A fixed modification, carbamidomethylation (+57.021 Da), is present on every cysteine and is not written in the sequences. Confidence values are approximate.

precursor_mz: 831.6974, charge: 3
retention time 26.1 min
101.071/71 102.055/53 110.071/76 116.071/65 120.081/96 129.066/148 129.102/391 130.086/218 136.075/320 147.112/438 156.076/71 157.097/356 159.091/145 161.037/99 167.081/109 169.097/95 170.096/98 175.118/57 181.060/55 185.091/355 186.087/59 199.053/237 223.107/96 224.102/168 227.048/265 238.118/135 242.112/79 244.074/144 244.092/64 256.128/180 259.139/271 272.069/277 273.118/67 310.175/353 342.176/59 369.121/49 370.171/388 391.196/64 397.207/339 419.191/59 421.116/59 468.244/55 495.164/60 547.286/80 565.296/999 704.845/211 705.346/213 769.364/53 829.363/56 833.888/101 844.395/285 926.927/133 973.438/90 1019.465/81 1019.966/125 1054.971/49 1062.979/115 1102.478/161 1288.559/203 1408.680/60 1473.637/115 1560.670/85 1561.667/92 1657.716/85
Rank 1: CQ(-17.03)PSGQWEEPRITCTDPASYK (moderate, 75%)
Observed mass: 2492.070 Da
Ion assignments:
147.112  y1
310.175  y2
397.207  y3
468.244  y4
565.296  y5
1408.680  y12
704.845  y12^2+
769.364  y13^2+
833.888  y14^2+
926.927  y15^2+
1019.465  y17^2+
1062.979  y18^2+
272.069  b2
369.121  b3
129.102  y1-H2O
130.086  y1-NH3
547.286  y5-H2O
495.164  b5-H2O
244.074  a2
157.097  int PS-CO
167.081  int PS-H2O
169.097  int PA
185.091  int PS
186.087  int GQ
224.102  int PSG-H2O
238.118  int PAS-H2O
242.112  int PSG
256.128  int PAS
273.118  int SGQ
370.171  int PSGQ
419.191  int PASY
101.071  Imm-Q
102.055  Imm-E
136.075  Imm-Y
159.091  Imm-W
705.346  y12^2+ M+1
1019.966  y17^2+ M+1

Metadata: The sample material stems from Equus caballus. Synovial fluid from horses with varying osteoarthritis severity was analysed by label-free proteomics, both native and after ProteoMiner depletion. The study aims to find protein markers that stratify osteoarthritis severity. Conditions of this sample: material: synovial fluid; extract: ProteoMiner depleted. The protein sample was treated with trypsin for digestion. Acquisition was done on Q Exactive.